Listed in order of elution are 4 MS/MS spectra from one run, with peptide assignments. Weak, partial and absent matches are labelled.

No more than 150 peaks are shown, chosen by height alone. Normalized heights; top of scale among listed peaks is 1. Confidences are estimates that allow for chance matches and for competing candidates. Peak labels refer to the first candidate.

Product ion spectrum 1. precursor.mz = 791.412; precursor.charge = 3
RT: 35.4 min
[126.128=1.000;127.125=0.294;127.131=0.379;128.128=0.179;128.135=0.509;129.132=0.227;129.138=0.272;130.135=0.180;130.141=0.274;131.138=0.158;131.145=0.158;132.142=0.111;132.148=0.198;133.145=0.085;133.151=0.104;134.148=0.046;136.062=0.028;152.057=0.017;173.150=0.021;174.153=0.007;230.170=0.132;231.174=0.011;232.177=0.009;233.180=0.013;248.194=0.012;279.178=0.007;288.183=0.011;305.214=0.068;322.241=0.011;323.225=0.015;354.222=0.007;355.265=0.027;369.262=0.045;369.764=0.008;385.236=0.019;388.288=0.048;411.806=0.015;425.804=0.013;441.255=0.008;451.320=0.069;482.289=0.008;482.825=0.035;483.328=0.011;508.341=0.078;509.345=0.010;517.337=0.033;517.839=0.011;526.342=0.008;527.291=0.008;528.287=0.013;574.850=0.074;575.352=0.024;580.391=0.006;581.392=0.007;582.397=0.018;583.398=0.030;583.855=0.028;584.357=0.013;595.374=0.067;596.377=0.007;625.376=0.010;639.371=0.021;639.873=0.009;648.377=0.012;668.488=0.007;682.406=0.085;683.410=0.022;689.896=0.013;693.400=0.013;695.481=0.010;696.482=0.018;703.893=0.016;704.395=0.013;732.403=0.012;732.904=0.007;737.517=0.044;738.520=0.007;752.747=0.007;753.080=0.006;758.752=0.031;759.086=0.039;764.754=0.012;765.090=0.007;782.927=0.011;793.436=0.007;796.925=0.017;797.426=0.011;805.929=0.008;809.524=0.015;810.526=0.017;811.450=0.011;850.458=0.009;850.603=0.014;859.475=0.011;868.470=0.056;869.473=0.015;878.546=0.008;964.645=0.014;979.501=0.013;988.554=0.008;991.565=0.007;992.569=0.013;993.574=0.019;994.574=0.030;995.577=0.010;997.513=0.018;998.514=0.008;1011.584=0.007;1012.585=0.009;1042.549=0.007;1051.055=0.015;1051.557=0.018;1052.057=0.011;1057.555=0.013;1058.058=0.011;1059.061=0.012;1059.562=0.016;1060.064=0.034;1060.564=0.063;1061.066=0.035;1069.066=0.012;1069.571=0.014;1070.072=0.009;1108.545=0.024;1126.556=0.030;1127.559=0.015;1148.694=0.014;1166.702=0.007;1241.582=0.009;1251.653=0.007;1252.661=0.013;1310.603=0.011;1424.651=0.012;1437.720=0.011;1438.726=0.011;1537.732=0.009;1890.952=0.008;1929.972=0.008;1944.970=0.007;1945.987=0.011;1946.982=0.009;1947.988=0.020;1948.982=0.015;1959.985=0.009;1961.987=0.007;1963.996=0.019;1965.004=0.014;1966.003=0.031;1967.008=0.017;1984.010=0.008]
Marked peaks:
451.32	y1
508.34	y2
595.37	y3
682.41	y4
811.45	y5
868.47	y6
997.51	y7
1126.56	y8
1241.58	y9
737.52	b1
369.26	b1++
850.60	b2
425.80	b2++
964.65	b3
482.83	b3++
793.44	y5-H2O
850.46	y6-H2O
979.50	y7-H2O
1108.55	y8-H2O
1310.60	y10-H3PO4
1424.65	y11-H3PO4
1537.73	y12-H3PO4
517.34	b4-H3PO4++
1148.69	b5-H3PO4
574.85	b5-H3PO4++
639.37	b6-H3PO4++
703.89	b7-H3PO4++
732.40	b8-H3PO4++
796.93	b9-H3PO4++
758.75	precursor-H3PO4+++
305.21	intact tag
126.13	reporter ion
127.13	reporter ion
127.13	reporter ion
128.13	reporter ion
128.14	reporter ion
129.13	reporter ion
129.14	reporter ion
130.14	reporter ion
130.14	reporter ion
131.14	reporter ion
131.15	reporter ion
132.14	reporter ion
132.15	reporter ion
133.15	reporter ion
133.15	reporter ion
134.15	reporter ion
369.76	b1++ 13C
483.33	b3++ 13C
509.35	y2 13C
517.84	b4-H3PO4++ 13C
575.35	b5-H3PO4++ 13C
596.38	y3 13C
639.87	b6-H3PO4++ 13C
683.41	y4 13C
704.40	b7-H3PO4++ 13C
732.90	b8-H3PO4++ 13C
738.52	b1 13C
759.09	precursor-H3PO4+++ 13C
797.43	b9-H3PO4++ 13C
869.47	y6 13C
998.51	y7 13C
1127.56	y8 13C
What it could be:
* (+304.21)-K(+304.21)LNS(+79.97)DEEGESSGK(+304.21) (almost certain, 99%)
Formula: C78[13C]21H166N19[15N]6O38P
Order not shown by the fragments: none

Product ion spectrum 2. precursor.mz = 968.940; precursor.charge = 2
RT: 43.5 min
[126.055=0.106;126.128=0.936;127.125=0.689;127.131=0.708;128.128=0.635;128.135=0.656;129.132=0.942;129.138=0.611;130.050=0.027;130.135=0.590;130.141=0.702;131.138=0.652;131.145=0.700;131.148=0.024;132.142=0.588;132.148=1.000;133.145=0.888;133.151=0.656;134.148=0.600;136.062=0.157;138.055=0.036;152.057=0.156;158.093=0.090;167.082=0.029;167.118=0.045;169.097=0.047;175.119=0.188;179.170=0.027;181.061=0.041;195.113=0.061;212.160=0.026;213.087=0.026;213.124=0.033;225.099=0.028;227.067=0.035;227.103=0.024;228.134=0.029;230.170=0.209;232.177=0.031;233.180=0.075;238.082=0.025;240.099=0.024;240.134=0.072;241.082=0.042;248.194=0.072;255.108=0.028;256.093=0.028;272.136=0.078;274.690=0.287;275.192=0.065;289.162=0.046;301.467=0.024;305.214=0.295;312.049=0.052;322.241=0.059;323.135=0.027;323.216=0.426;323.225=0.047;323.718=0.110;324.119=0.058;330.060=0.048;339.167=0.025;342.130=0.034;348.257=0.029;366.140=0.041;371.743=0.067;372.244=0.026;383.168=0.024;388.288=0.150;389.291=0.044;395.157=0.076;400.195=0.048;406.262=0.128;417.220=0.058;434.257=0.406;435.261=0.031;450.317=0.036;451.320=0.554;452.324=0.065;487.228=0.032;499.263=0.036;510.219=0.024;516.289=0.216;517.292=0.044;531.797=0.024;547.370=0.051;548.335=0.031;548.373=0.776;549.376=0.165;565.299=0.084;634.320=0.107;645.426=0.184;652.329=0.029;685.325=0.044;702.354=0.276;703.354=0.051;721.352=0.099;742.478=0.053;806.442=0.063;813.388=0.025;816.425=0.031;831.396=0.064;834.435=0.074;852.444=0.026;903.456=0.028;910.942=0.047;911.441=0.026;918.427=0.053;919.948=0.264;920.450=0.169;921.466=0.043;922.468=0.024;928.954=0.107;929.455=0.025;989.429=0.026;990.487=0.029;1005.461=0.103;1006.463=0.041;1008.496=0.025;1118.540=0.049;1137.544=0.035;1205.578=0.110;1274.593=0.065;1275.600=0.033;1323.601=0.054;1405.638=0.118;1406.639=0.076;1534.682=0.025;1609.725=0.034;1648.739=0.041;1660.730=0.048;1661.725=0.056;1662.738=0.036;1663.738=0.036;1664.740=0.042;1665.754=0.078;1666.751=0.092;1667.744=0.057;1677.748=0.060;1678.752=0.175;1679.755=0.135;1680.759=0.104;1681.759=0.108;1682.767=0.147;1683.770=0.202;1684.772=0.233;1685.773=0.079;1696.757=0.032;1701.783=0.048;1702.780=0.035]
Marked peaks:
175.12	y1
289.16	y2
417.22	y3
516.29	y4
702.35	y6
831.40	y7
918.43	y8
1005.46	y9
1118.54	y10
1205.58	y11
434.26	b1
565.30	b2
158.09	y1-NH3
272.14	y2-NH3
400.20	y3-NH3
499.26	y4-NH3
685.33	y6-NH3
813.39	y7-H2O
1274.59	y12-H3PO4
1405.64	y13-H3PO4
634.32	b3-H3PO4
721.35	b4-H3PO4
834.44	b5-H3PO4
921.47	b6-H3PO4
1008.50	b7-H3PO4
1137.54	b8-H3PO4
1323.60	b10-H3PO4
406.26	a1
919.95	precursor-H3PO4++
305.21	intact tag
126.13	reporter ion
127.13	reporter ion
127.13	reporter ion
128.13	reporter ion
128.14	reporter ion
129.13	reporter ion
129.14	reporter ion
130.14	reporter ion
130.14	reporter ion
131.14	reporter ion
131.15	reporter ion
131.15	reporter ion
132.14	reporter ion
132.15	reporter ion
133.15	reporter ion
133.15	reporter ion
134.15	reporter ion
435.26	b1 13C
517.29	y4 13C
703.35	y6 13C
920.45	precursor-H3PO4++ 13C
922.47	b6-H3PO4 13C
1006.46	y9 13C
1275.60	y12-H3PO4 13C
1406.64	y13-H3PO4 13C
What it could be:
* (+304.21)-EMS(+79.97)SLSSEGEVQNR (more likely than not, 75%)
* (+304.21)-EMSS(+79.97)LSSEGEVQNR (less likely, 20%)

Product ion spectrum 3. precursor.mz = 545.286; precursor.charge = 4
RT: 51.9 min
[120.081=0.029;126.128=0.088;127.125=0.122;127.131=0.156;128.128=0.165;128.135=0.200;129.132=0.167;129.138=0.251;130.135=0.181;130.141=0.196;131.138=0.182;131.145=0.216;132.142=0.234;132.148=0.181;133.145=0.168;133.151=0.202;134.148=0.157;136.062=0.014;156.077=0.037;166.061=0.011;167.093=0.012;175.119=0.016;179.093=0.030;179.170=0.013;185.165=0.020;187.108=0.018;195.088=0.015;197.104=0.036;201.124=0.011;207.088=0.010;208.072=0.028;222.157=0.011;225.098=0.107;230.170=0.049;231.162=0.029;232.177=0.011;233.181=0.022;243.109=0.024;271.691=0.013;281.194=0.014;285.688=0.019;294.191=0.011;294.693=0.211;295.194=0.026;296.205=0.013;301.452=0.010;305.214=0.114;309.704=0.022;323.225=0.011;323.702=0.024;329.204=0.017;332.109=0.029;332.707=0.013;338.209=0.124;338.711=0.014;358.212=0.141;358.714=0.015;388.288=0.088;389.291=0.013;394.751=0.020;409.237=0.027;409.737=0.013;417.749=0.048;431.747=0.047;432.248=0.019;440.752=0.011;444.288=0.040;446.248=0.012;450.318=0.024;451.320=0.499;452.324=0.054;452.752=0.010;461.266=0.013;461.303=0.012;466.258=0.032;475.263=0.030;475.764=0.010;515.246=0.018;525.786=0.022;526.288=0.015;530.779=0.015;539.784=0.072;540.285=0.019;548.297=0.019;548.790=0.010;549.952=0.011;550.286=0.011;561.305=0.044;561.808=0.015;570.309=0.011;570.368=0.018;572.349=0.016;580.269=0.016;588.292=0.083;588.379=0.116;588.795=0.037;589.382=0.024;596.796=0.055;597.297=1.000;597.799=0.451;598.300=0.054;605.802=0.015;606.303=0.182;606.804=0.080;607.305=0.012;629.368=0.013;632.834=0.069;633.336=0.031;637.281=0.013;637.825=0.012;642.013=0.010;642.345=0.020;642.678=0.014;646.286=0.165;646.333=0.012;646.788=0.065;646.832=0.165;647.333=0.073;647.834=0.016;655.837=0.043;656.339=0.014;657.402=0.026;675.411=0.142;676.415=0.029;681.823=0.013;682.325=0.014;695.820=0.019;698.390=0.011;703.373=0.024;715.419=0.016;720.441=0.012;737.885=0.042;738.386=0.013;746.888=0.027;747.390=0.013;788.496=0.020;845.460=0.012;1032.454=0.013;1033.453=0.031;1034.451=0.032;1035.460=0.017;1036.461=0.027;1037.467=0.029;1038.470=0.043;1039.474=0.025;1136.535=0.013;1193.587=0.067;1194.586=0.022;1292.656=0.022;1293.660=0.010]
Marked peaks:
451.32	y1
588.38	y2
294.69	y2++
675.41	y3
338.21	y3++
788.50	y4
394.75	y4++
444.29	y5++
231.16	b1++
323.70	b3++
646.29	b8++
695.82	b9++
570.37	y2-H2O
657.40	y3-H2O
329.20	y3-H2O++
572.35	b2-NH3
629.37	b3-NH3
715.42	b4-H3PO4
358.21	b4-H3PO4++
431.75	b5-H3PO4++
475.26	b6-H3PO4++
515.25	b6-H2O++
539.78	b7-H3PO4++
1193.59	b8-H3PO4
597.30	b8-H3PO4++
637.28	b8-H2O++
1292.66	b9-H3PO4
646.83	b9-H3PO4++
703.37	b10-H3PO4++
746.89	b11-H3PO4++
197.10	int. SH-CO
201.12	int. IS
207.09	int. SH-H2O
225.10	int. SH
332.11	int. SED
120.08	imm(F)
305.21	intact tag
126.13	reporter ion
127.13	reporter ion
127.13	reporter ion
128.13	reporter ion
128.14	reporter ion
129.13	reporter ion
129.14	reporter ion
130.14	reporter ion
130.14	reporter ion
131.14	reporter ion
131.15	reporter ion
132.14	reporter ion
132.15	reporter ion
133.15	reporter ion
133.15	reporter ion
134.15	reporter ion
295.19	y2++ 13C
338.71	y3++ 13C
358.71	b4-H3PO4++ 13C
432.25	b5-H3PO4++ 13C
452.32	y1 13C
475.76	b6-H3PO4++ 13C
540.29	b7-H3PO4++ 13C
589.38	y2 13C
597.80	b8-H3PO4++ 13C
598.30	b8-H3PO4++ 13C2
646.79	b8++ 13C
647.33	b9-H3PO4++ 13C
647.83	b9-H3PO4++ 13C2
676.42	y3 13C
747.39	b11-H3PO4++ 13C
1194.59	b8-H3PO4 13C
1293.66	b9-H3PO4 13C
What it could be:
* (+304.21)-RQGS(+79.97)FSEDVISHK(+304.21) (almost certain, 98%)
Formula: C79[13C]14H151N22[15N]4O31P
Order not shown by the fragments: Q2-G3, S4-D8

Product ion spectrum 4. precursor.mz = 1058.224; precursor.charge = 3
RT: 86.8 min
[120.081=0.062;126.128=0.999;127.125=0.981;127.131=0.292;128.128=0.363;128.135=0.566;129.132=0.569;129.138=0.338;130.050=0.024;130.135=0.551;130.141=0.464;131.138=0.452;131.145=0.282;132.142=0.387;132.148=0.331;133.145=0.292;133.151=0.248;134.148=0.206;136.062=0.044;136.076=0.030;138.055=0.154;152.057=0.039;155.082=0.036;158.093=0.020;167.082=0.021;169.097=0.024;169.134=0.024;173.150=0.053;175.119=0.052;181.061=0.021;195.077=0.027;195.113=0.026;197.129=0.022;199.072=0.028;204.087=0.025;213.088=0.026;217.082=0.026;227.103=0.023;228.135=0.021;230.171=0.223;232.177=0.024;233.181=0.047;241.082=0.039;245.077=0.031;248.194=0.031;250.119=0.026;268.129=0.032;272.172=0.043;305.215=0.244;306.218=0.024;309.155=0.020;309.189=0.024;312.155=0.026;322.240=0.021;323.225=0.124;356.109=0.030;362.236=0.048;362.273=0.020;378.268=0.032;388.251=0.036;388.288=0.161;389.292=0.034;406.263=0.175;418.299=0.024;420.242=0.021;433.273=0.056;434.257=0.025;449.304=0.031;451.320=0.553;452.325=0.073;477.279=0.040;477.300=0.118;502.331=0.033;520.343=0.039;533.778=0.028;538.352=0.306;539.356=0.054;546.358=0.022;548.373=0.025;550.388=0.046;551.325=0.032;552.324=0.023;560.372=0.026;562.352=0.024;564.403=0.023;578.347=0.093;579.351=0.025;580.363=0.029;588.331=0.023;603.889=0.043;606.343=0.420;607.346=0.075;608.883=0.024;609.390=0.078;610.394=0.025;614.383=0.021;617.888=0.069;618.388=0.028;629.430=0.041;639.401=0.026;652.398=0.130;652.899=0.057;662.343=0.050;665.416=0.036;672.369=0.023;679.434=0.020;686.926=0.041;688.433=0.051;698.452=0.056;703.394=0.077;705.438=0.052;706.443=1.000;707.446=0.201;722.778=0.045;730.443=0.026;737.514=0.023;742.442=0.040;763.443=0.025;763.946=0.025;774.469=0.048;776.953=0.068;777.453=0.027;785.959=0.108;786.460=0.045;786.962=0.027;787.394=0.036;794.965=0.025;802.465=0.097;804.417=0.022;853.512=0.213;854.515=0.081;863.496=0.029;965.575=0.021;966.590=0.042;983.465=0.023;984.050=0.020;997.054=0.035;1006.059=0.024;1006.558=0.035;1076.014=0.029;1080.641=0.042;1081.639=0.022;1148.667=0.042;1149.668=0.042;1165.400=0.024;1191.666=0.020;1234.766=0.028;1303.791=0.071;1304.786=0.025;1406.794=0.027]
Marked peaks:
451.32	y1
538.35	y2
609.39	y3
706.44	y4
853.51	y5
966.59	y6
1080.64	y7
1406.79	y10
787.39	y11++
406.26	b1
477.30	b2
606.34	b3
703.39	b4
802.47	b5
1234.77	b6
617.89	b6++
520.34	y2-H2O
688.43	y4-H2O
1191.67	y8-NH3
588.33	b3-H2O
608.88	b6-H2O++
1303.79	b7-H3PO4
652.40	b7-H3PO4++
378.27	a1
449.30	a2
578.35	a3
774.47	a5
169.10	int. PA
169.13	int. PV-CO
197.13	int. PV
227.10	int. EP
228.14	int. NL
629.43	int. PVK(+304.21)
120.08	imm(F)
305.22	intact tag
126.13	reporter ion
127.13	reporter ion
127.13	reporter ion
128.13	reporter ion
128.14	reporter ion
129.13	reporter ion
129.14	reporter ion
130.14	reporter ion
130.14	reporter ion
131.14	reporter ion
131.15	reporter ion
132.14	reporter ion
132.15	reporter ion
133.15	reporter ion
133.15	reporter ion
134.15	reporter ion
306.22	intact tag 13C
452.33	y1 13C
539.36	y2 13C
579.35	a3 13C
607.35	b3 13C
610.39	y3 13C
618.39	b6++ 13C
652.90	b7-H3PO4++ 13C
707.45	y4 13C
854.52	y5 13C
1081.64	y7 13C
1304.79	b7-H3PO4 13C
What it could be:
* (+304.21)-TAEPVK(+304.21)S(+79.97)PTS(+79.97)PTQNLFPASK(+304.21) (more likely than not, 80%)
* (+304.21)-TAEPVK(+304.21)S(+79.97)PTSPT(+79.97)QNLFPASK(+304.21) (less likely, 10%)
* (+304.21)-TAEPVK(+304.21)S(+79.97)PT(+79.97)SPTQNLFPASK(+304.21) (less likely, 5%)

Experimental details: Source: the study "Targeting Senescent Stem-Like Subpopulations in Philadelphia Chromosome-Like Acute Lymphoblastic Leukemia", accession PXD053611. The sample material stems from Mus musculus. The study looks for mechanisms of therapeutic escape in CRLF2-rearranged Ph-like acute lymphoblastic leukemia patient-derived xenografts treated in vivo with the JAK inhibitor ruxolitinib. Leukemia cells harvested at five treatment timepoints from two xenograft models were combined in one TMT16 phosphoproteomics pool. The pool was fractionated, and each run is one fraction. Sample details: run type: fraction series; material: leukemia cells from xenograft; health: CRLF2-rearranged Ph-like B-cell acute lymphoblastic leukemia; treatment: ruxolitinib in vivo; extract: TiO2 phosphopeptide enrichment; mixed channels: ruxolitinib 0, 3, 7, 28, 56 days in two xenograft models; fraction: 8. Digested with trypsin. Setup: Q Exactive HF, HCD.